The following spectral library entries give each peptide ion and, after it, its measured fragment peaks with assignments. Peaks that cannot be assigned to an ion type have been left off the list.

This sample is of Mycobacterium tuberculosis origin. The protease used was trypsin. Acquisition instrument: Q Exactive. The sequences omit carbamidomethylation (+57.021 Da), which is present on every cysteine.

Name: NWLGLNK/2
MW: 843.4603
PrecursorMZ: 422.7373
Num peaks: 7
159.091 68 immonium W
244.127 23 y2-NH3
261.157 56 y2
273.135 100 a2
301.127 29 b2
431.261 56 y4
544.345 35 y5
Certainty: 0.95